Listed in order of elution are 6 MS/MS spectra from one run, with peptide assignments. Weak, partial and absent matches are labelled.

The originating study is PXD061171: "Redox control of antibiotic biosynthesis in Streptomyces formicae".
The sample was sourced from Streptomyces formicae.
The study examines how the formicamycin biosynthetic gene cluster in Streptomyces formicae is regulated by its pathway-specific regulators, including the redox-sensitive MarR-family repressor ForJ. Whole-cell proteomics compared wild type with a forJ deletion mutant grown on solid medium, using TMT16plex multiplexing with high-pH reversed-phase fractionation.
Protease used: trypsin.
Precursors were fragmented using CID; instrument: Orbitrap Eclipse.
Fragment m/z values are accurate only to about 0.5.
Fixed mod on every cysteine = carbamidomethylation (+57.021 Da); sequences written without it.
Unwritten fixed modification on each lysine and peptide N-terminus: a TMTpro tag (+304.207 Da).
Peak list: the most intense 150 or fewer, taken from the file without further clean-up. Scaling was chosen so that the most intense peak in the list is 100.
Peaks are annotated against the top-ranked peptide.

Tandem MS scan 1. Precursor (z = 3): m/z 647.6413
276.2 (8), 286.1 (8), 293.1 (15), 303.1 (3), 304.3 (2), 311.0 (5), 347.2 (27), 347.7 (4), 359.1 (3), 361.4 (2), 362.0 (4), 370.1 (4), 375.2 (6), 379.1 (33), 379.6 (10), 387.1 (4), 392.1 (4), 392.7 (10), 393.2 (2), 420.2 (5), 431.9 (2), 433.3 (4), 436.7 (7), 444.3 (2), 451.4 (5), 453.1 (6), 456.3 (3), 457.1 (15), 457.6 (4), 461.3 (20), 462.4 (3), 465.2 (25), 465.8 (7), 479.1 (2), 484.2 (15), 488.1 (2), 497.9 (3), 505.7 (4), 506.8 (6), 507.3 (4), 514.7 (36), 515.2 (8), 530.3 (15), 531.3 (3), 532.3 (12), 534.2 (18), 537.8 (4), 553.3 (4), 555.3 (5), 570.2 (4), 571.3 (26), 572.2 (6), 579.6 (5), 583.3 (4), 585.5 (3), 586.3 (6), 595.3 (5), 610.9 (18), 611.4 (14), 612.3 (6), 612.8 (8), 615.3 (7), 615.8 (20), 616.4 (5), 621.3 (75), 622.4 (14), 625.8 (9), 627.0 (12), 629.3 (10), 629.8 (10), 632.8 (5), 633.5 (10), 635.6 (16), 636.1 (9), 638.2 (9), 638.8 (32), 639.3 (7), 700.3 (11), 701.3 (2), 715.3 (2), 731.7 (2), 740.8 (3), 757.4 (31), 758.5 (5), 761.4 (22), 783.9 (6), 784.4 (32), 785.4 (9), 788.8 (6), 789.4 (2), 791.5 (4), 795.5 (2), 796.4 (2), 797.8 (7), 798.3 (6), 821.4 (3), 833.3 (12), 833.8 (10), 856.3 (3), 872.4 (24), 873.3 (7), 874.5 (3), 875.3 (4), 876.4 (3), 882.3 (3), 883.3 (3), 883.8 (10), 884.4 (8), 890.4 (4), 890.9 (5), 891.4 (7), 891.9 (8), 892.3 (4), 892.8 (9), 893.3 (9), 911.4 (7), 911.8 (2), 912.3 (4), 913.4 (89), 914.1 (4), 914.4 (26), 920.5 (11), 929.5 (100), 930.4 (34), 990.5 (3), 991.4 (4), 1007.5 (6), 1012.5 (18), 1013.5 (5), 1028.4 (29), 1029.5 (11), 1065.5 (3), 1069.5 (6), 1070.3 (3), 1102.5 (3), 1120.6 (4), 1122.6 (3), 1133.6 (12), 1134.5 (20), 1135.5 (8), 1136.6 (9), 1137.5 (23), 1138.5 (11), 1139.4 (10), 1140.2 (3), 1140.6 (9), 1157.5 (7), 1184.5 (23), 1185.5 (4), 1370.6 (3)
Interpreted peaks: 276.2 = y2, 347.2 = y3, 379.1 = y7++, 433.3 = a2, 436.7 = y8++, 461.3 = b2, 462.4 = b2 13C, 465.2 = y9++, 484.2 = y4, 514.7 = y10++, 553.3 = y5-H2O, 571.3 = y5, 572.2 = y5 13C, 621.3 = b3 or b9++, 700.3 = y6, 701.3 = y6 13C, 740.8 = y13++, 757.4 = y7, 758.5 = y7 13C, 784.4 = b4, 785.4 = b4 13C, 833.3 = b13++, 872.4 = y8, 873.3 = y8 13C, 883.8 = b14++, 913.4 = b5, 929.5 = y9, 930.4 = y9 13C, 1012.5 = b6, 1013.5 = b6 13C, 1028.4 = y10, 1029.5 = y10 13C, 1069.5 = b7, 1070.3 = b7 13C, 1157.5 = y11, 1184.5 = b8, 1185.5 = b8 13C, 1370.6 = b10
Sequences that fit:
#1 GVCYEVGDGESHATR [confident]
Error: +0.1 ppm; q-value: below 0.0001; Protein: Abortive infection protein (KY5_4181c, A0A291QBW2)

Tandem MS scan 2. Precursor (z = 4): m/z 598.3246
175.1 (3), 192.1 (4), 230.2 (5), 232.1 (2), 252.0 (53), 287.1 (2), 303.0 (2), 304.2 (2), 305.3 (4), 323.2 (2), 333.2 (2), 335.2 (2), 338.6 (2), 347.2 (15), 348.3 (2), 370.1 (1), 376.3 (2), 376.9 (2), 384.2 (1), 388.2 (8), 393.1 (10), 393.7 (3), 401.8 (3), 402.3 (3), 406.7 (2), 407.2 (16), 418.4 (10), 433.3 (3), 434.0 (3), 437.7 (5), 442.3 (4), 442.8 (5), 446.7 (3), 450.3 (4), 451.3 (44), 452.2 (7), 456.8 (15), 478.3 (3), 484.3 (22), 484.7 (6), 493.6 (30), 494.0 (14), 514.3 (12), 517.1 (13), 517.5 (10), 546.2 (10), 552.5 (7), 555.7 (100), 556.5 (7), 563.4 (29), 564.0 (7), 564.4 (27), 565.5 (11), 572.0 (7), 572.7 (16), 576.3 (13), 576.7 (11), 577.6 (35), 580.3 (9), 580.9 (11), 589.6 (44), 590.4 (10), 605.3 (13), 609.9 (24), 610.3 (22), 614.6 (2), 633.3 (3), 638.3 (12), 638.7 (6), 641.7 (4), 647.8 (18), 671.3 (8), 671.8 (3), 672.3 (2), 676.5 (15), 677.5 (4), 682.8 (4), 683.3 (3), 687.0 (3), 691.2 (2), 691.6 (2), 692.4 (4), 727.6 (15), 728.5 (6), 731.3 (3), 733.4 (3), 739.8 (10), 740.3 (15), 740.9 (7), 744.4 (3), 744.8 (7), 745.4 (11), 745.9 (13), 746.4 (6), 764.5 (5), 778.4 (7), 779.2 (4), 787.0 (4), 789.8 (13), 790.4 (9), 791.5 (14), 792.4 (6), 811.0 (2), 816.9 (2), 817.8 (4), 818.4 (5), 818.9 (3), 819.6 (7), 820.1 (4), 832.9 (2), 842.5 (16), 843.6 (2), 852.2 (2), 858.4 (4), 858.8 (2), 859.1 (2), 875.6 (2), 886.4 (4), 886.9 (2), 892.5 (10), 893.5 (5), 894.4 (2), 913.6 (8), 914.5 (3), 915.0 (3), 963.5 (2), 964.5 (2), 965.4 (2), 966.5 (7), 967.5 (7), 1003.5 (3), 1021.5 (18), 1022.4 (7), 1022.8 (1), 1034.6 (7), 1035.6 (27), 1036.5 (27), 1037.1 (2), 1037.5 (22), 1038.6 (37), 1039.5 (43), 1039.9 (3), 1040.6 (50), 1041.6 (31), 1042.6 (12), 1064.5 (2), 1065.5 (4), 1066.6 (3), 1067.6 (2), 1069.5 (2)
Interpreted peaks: 175.1 = y1, 418.4 = y3, 456.8 = b7++ or y8++, 590.4 = b3, 671.3 = y6, 727.6 = b4, 728.5 = b4 13C, 739.8 = y14++ or b13++
Sequences that fit:
#1 DAVHGAGLPADAVQLVPGENR [tentative]

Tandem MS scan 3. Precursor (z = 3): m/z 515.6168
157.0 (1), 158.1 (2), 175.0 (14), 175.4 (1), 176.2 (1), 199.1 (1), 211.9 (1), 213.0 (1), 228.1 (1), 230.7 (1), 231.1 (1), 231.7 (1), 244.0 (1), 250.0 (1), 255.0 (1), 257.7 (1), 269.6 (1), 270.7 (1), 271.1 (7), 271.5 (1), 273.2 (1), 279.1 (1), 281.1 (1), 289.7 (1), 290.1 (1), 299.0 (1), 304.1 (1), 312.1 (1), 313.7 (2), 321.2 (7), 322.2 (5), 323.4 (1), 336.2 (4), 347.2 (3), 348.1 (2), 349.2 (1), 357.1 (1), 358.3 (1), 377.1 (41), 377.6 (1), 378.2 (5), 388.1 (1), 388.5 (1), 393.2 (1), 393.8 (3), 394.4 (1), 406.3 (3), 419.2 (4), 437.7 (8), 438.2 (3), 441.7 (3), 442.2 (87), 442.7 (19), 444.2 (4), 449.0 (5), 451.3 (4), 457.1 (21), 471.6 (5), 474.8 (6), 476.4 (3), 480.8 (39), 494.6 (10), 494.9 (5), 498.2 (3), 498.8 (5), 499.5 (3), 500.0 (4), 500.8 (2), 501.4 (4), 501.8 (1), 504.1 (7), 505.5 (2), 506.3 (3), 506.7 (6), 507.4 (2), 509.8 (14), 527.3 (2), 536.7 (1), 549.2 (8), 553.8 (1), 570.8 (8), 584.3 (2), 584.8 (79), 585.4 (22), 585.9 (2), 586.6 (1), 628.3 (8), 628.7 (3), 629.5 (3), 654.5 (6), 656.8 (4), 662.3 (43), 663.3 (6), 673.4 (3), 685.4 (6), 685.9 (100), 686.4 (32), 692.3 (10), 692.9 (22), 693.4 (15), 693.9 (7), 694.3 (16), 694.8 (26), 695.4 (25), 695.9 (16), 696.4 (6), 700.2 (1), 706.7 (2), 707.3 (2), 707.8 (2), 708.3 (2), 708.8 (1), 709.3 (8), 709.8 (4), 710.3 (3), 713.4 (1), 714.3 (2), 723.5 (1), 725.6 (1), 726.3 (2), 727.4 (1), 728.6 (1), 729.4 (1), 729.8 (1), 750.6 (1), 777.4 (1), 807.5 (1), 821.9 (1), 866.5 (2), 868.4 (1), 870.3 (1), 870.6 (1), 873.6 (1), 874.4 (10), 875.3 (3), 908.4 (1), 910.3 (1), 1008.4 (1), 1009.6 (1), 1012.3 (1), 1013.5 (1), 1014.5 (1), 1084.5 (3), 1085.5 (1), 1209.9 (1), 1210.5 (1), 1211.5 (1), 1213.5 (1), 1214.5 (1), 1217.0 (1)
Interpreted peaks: 175.0 = y1, 336.2 = b3++, 377.1 = y3, 437.7 = y8++, 442.2 = b5++, 494.6 = y9++, 498.8 = b6++, 509.8 = precursor-H2O+++, 549.2 = y5, 584.8 = b8++, 628.3 = b9++, 654.5 = b3-NH3, 662.3 = y6, 663.3 = y6 13C, 685.9 = b10++, 866.5 = b5-NH3, 874.4 = y8, 875.3 = y8 13C, 1084.5 = y10, 1085.5 = y10 13C
Sequences that fit:
#1 RPLPDLGDSDR [confident]
Error: +0.4 ppm; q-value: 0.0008; Protein: Uncharacterized protein (KY5_0196, A0A291Q141)

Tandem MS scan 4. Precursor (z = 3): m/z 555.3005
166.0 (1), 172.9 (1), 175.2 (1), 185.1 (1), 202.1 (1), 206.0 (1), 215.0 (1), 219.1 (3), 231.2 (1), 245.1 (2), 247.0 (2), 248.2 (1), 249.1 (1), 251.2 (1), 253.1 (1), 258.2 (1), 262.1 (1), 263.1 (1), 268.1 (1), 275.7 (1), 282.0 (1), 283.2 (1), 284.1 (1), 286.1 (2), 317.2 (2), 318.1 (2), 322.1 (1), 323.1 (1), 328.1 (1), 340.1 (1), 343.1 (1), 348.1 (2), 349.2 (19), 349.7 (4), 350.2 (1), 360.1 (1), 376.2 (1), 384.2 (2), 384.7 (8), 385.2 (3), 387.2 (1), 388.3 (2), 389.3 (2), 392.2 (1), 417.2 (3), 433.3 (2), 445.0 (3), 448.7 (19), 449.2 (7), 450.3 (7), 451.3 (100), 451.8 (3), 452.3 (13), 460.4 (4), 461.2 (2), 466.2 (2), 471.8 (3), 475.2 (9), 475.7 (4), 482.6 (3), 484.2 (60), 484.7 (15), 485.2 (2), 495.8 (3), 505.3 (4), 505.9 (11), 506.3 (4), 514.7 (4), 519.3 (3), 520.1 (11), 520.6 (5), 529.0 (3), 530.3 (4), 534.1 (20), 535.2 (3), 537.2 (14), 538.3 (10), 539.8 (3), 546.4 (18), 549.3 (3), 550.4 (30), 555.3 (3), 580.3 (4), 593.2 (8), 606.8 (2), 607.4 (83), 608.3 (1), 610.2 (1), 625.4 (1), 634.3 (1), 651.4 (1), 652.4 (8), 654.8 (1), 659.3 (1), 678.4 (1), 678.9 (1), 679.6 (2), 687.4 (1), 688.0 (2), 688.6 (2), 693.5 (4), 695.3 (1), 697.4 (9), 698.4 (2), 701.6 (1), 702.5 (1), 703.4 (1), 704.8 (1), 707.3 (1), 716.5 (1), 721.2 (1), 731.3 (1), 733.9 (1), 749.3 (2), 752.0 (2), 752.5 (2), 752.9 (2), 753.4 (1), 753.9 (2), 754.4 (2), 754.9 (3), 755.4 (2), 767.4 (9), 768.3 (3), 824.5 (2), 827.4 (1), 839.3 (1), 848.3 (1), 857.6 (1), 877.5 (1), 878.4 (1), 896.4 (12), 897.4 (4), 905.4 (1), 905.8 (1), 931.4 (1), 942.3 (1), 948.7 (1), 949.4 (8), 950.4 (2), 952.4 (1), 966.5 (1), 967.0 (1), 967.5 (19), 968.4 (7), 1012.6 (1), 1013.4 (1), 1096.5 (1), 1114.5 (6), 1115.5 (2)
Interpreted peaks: 349.2 = y3++, 384.2 = b4++, 433.3 = y1-H2O, 448.7 = b5++, 451.3 = y1, 475.2 = b6-H2O++, 484.2 = b6++, 505.3 = b2, 550.4 = y2, 580.3 = y7++, 607.4 = b8++, 652.4 = b3, 697.4 = y3, 698.4 = y3 13C, 767.4 = b4, 896.4 = b5, 967.5 = b6, 968.4 = b6 13C, 1114.5 = b7, 1115.5 = b7 13C
Sequences that fit:
#1 AEFDEAM(ox)VK [confident]
Error: +0.8 ppm; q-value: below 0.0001; Protein: Alpha-galactosidase (KY5_0888, A0A291Q335)

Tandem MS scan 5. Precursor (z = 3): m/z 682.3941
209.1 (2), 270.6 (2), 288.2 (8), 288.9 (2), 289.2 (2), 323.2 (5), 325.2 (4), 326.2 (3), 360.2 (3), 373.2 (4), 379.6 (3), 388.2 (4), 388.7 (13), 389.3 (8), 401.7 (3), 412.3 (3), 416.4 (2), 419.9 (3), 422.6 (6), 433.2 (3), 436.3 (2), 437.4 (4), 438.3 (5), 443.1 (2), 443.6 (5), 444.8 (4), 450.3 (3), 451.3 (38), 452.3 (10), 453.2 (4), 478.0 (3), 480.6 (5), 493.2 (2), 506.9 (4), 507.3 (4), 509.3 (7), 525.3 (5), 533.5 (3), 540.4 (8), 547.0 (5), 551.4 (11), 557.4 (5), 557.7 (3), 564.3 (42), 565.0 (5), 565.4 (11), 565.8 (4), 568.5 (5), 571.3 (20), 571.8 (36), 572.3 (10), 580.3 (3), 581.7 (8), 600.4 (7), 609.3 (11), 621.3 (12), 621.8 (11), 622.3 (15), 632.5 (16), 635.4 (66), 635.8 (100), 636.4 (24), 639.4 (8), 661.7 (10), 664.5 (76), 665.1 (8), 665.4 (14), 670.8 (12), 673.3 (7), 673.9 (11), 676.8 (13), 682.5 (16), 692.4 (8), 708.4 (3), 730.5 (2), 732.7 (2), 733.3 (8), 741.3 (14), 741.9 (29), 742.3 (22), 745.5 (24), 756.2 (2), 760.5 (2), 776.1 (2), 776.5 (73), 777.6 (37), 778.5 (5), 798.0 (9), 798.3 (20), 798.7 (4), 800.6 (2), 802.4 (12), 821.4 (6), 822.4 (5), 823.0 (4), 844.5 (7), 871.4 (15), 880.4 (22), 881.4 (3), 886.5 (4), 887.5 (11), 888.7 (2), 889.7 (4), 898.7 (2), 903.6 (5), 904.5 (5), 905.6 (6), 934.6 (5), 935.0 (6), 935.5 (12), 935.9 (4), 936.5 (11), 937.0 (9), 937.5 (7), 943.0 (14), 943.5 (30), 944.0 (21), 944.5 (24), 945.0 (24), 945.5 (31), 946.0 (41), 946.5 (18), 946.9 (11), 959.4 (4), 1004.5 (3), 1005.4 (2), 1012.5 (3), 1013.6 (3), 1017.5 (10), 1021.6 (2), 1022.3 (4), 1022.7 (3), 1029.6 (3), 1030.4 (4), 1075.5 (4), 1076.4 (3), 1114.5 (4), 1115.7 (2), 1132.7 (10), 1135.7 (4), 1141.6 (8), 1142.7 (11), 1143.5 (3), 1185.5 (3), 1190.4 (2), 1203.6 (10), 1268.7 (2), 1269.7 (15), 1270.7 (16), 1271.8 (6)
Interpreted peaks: 388.7 = y4++, 451.3 = y1, 452.3 = y1 13C, 564.3 = y2, 571.8 = b7++, 635.8 = b8++, 741.9 = b10++, 776.5 = y4, 777.6 = y4 13C, 798.3 = b11++, 887.5 = y5-NH3, 1141.6 = b7, 1269.7 = b8
Sequences that fit:
#1 RVFASFEQPDLK [confident]
Error: +0.1 ppm; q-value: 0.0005

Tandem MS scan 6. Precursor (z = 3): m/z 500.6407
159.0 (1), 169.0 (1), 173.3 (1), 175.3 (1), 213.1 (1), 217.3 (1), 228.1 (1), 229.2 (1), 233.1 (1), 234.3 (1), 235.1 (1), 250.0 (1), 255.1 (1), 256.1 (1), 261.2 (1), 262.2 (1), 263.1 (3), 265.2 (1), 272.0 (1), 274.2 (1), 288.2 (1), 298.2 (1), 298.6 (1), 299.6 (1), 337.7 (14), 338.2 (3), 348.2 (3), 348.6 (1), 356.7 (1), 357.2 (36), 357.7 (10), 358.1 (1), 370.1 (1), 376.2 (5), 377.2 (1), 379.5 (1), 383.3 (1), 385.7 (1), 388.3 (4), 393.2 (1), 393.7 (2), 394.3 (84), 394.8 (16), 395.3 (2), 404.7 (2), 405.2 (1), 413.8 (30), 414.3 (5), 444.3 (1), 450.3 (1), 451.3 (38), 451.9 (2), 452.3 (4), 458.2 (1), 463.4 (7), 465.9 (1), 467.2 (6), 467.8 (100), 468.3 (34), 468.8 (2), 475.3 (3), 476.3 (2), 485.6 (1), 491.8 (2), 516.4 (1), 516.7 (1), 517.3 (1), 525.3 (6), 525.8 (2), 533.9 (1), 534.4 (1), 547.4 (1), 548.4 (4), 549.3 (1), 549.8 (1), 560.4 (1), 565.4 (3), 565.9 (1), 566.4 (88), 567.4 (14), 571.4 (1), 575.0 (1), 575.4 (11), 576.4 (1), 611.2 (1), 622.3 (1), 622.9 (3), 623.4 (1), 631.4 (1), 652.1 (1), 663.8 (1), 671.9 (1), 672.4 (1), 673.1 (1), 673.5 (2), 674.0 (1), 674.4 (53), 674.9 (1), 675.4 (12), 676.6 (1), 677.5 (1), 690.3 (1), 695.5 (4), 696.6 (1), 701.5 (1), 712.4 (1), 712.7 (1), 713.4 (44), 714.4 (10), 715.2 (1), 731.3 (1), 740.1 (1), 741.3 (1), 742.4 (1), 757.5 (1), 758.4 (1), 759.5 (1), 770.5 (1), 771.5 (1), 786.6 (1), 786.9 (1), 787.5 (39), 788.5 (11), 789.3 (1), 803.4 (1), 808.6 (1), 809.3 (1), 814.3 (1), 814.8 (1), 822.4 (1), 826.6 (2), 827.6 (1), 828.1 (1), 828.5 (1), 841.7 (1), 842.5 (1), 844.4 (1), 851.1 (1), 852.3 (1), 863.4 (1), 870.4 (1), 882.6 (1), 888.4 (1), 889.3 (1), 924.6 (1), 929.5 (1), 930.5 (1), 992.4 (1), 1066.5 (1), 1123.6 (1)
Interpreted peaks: 337.7 = b4++, 357.2 = y3++, 394.3 = b5++, 413.8 = y4++, 451.3 = y1, 463.4 = y5++, 467.8 = b6++, 525.3 = b7++, 548.4 = y2-H2O, 549.3 = y2-H2O 13C, 566.4 = y2, 567.4 = y2 13C, 575.4 = b3, 576.4 = b3 13C, 674.4 = b4, 695.5 = y3-H2O, 696.6 = y3-H2O 13C, 713.4 = y3, 714.4 = y3 13C, 787.5 = b5, 788.5 = b5 13C, 826.6 = y4, 827.6 = y4 13C
Sequences that fit:
#1 NGVVLFDK [confident]
Error: -0.1 ppm; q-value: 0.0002; Protein: Htaa domain-containing protein (KY5_2268c, A0A291Q6Z4)